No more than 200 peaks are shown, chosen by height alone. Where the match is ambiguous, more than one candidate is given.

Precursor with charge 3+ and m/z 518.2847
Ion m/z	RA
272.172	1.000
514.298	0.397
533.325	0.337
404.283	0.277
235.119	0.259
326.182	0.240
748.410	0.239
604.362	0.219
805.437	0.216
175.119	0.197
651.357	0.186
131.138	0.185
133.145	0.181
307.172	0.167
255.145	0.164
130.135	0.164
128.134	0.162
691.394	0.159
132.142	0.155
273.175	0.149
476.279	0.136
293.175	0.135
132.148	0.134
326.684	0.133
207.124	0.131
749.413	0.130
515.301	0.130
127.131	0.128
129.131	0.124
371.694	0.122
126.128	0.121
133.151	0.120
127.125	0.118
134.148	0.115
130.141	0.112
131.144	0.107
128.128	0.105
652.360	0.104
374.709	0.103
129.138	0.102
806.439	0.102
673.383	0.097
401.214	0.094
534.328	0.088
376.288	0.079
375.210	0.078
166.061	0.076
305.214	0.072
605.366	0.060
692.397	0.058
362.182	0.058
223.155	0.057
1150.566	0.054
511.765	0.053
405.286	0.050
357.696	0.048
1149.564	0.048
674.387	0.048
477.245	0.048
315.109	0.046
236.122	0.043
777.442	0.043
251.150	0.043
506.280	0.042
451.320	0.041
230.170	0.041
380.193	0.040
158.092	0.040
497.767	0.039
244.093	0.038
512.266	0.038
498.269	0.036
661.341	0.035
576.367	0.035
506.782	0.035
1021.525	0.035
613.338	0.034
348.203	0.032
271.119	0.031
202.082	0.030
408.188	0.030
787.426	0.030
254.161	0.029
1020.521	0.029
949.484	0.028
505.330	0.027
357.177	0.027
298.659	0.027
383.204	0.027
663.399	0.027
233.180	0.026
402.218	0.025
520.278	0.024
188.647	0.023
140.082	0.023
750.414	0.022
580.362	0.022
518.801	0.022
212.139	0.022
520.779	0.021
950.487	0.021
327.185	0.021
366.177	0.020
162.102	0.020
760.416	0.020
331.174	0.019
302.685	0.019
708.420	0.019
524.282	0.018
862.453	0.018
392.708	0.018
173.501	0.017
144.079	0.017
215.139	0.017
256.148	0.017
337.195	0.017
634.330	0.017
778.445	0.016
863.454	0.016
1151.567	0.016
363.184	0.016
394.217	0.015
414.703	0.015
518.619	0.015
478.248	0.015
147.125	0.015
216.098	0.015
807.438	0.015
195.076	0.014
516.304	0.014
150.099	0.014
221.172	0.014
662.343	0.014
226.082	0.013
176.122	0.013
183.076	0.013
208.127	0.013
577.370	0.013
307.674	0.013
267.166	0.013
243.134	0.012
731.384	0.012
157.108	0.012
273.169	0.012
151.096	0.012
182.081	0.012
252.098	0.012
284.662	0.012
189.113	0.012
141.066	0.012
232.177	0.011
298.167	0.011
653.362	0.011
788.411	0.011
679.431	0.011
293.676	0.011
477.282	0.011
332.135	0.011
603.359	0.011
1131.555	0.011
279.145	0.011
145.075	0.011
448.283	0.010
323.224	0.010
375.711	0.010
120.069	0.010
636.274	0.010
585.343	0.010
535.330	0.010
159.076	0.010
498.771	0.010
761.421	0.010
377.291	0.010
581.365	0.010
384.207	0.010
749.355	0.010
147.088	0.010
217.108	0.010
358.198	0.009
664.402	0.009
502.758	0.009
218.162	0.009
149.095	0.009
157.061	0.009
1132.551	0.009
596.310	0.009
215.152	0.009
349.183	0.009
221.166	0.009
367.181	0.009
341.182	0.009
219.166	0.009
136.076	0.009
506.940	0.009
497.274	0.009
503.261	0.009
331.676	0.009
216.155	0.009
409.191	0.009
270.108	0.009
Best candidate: (+304.21)-VEASNPHIEPR
Estimated confidence: 99%
Formula: C61[13C]7H110N18[15N]2O21; Calculated monoisotopic mass: 1551.8330 Da; Intensity explained: 81%; Cleavages seen: 10 of 10; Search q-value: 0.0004; Protein: Cadherin-6 (Cdh6, P55280); Residues: 347-357; Observed mass: 1551.832 Da; Residues the ladder does not order: none
Peaks accounted for: 126.128 (tag reporter); 127.125 (tag reporter); 127.131 (tag reporter); 128.128 (tag reporter); 128.134 (tag reporter); 129.131 (tag reporter); 129.138 (tag reporter); 130.135 (tag reporter); 130.141 (tag reporter); 131.138 (tag reporter); 131.144 (tag reporter); 132.142 (tag reporter); 132.148 (tag reporter); 133.145 (tag reporter); 133.151 (tag reporter); 134.148 (tag reporter); 141.066 (internal AS-H2O); 157.108 (y1-H2O); 158.092 (y1-NH3); 159.076 (internal AS); 175.119 (y1); 176.122 (y1 iso1); 202.082 (internal SN); 207.124 (internal PH-CO); 208.127 (internal PH-CO iso1); 215.139 (internal IE-CO); 223.155 (internal HI-CO); 235.119 (internal PH); 236.122 (internal PH iso1); 243.134 (internal IE); 251.150 (internal HI); 254.161 (y2-H2O); 255.145 (y2-NH3); 256.148 (y2-NH3 iso1); 272.172 (y2); 273.175 (y2 iso1); 305.214 (whole tag); 326.182 (y5²⁺); 326.684 (y5²⁺ iso1); 327.185 (y5²⁺ iso2); 348.203 (internal PHI); 362.182 (internal HIE-H2O); 363.184 (internal HIE-H2O iso1); 374.709 (y6²⁺); 375.210 (y6²⁺ iso1); 375.711 (y6²⁺ iso2); 376.288 (a1); 377.291 (a1 iso1); 380.193 (internal HIE); 383.204 (y3-H2O); 384.207 (y3-H2O iso1); 401.214 (y3); 402.218 (y3 iso1); 404.283 (b1); 405.286 (b1 iso1); 477.245 (internal PHIE); 478.248 (internal PHIE iso1); 497.274 (y4-NH3); 505.330 (a2); 511.765 (b7-NH3²⁺); 512.266 (b7-NH3²⁺ iso1); 514.298 (y4); 515.301 (y4 iso1); 516.304 (y4 iso2); 520.278 (b7²⁺); 520.779 (b7²⁺ iso1); 533.325 (b2); 534.328 (b2 iso1); 535.330 (b2 iso2); 576.367 (a3); 577.370 (a3 iso1); 604.362 (b3); 605.366 (b3 iso1); 634.330 (y5-NH3); 651.357 (y5); 652.360 (y5 iso1); 653.362 (y5 iso2); 663.399 (a4); 664.402 (a4 iso1); 673.383 (b4-H2O); 674.387 (b4-H2O iso1); 691.394 (b4); 692.397 (b4 iso1); 731.384 (y6-NH3); 748.410 (y6); 749.413 (y6 iso1); 750.414 (y6 iso2); 777.442 (a5); 778.445 (a5 iso1); 787.426 (b5-H2O); 788.411 (b5-NH3); 805.437 (b5); 806.439 (b5 iso1); 807.438 (b5 iso2); 862.453 (y7); 863.454 (y7 iso1); 949.484 (y8); 950.487 (y8 iso1); 1020.521 (y9); 1021.525 (y9 iso1); 1131.555 (y10-H2O); 1132.551 (y10-H2O iso1); 1149.564 (y10); 1150.566 (y10 iso1); 1151.567 (y10 iso2)

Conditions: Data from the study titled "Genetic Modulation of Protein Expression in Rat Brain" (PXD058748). The sample was taken from Rattus norvegicus. The sample: material: whole brain. Enzymatic digestion was performed using trypsin. Spectra from Orbitrap Fusion, fragmentation method HCD.